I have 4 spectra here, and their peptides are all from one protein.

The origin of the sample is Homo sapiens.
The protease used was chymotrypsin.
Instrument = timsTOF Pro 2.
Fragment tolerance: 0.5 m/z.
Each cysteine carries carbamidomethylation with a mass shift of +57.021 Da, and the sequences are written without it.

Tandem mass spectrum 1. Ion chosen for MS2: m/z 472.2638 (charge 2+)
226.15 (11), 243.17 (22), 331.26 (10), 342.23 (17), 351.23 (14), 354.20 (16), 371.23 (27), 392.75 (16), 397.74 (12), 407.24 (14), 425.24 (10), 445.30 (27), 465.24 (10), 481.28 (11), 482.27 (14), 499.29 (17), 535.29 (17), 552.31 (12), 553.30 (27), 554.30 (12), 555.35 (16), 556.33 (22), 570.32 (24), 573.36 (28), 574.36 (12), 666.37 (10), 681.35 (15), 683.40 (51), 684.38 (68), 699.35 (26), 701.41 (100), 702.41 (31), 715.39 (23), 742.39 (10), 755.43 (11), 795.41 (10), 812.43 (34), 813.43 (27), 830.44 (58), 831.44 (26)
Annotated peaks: 331.26 (y3 +KAL), 445.30 (y4 +N), 573.36 (y5 +Q), 701.41 (y6 +Q), 351.23 (y6++), 830.44 (y7 +E), 243.17 (b2 +LE), 371.23 (b3 +Q), 499.29 (b4 +Q), 812.43 (b7 +NKA), 556.33 (y5-NH3), 684.38 (y6-NH3), 354.20 (b3-NH3), 481.28 (b4-H2O), 482.27 (b4-NH3), 795.41 (b7-NH3), 574.36 (y5 13C), 702.41 (y6 13C), 831.44 (y7 13C)
Proposed peptide: LEQQNKAL
P(correct): 99%
Competing matches: none in contention

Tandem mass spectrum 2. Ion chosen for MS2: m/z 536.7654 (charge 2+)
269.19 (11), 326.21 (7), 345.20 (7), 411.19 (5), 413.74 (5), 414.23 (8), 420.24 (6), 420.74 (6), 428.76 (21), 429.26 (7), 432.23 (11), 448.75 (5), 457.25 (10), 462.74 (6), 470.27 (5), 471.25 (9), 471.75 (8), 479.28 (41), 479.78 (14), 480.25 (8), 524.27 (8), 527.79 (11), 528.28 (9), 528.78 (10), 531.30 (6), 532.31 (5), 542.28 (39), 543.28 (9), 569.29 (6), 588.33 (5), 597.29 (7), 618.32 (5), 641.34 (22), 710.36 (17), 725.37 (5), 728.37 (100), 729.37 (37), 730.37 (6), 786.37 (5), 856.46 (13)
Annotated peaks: 269.19 (y2 +HL), 326.21 (y3 +G), 542.28 (y5 +SE), 641.34 (y6 +V), 728.37 (y7 +S), 856.46 (y8 +K), 428.76 (y8++), 479.28 (y9++ +T), 345.20 (b3 +DTK), 432.23 (b4 +S), 531.30 (b5 +V), 618.32 (b6 +S), 471.25 (b9++ +EGH), 524.27 (y5-H2O), 710.36 (y7-H2O), 414.23 (b4-H2O), 786.37 (b8-H2O), 527.79 (prec-H2O++), 543.28 (y5 13C), 729.37 (y7 13C)
Proposed peptide: DTKSVSEGHL
P(correct): 99%
Competing matches: none in contention

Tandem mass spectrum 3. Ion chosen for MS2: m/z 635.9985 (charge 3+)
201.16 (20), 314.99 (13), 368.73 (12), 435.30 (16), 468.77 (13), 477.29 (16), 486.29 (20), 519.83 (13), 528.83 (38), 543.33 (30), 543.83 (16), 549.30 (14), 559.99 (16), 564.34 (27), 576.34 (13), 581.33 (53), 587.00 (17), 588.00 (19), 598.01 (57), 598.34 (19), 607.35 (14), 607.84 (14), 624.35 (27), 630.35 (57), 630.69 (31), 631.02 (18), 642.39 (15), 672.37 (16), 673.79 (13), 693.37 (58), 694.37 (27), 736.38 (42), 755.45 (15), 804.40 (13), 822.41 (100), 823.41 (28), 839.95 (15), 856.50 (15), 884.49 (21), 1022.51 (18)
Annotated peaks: 435.30 (y3 +IRF), 564.34 (y4 +E), 693.37 (y5 +E), 822.41 (y6 +E), 1022.51 (y8 +SL), 576.34 (y9++ +E), 559.99 (y13+++), 598.01 (y14+++ +L), 642.39 (b5), 755.45 (b6 +I), 884.49 (b7 +E), 607.35 (b10++ +SLE), 736.38 (b12++ +EE), 581.33 (b14+++ +IR), 804.40 (y6-H2O), 477.29 (b8-H2O++), 201.16 (a2), 486.29 (b8++ or a4), 630.35 (prec-H2O+++), 694.37 (y5 13C), 823.41 (y6 13C)
Proposed peptide: DLERKIESLEEEIRF
P(correct): 99%
Competing matches: none in contention

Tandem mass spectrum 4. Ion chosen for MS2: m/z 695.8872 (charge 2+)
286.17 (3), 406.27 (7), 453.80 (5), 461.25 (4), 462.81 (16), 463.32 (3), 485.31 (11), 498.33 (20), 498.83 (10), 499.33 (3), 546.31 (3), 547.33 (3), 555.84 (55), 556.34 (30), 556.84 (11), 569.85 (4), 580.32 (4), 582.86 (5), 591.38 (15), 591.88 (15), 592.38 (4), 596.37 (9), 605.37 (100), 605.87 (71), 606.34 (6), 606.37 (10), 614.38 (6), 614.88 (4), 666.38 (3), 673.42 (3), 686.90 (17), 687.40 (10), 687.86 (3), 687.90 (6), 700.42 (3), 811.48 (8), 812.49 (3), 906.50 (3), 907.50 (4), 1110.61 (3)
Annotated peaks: 580.32 (y5), 485.31 (b4), 811.48 (b7 +PTK), 462.81 (b8++ +L), 498.33 (b9++ +A), 1110.61 (b10 +D), 555.84 (b10++), 605.37 (b11++ +V), 666.38 (b6-NH3), 907.50 (b8-NH3), 596.37 (b11-H2O++), 686.90 (prec-H2O++), 812.49 (b7 13C)
Proposed peptide: RAKEPTKLADVY
P(correct): 99%
Competing matches: none in contention

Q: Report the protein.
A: Glial fibrillary acidic protein (GFAP, P14136).

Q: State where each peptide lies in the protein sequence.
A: LEQQNKAL (90-97), RAKEPTKLADVY (105-116), DLERKIESLEEEIRF (185-199), DTKSVSEGHL (395-404).

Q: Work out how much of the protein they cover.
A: Together they cover 45 out of 432 residues (10%).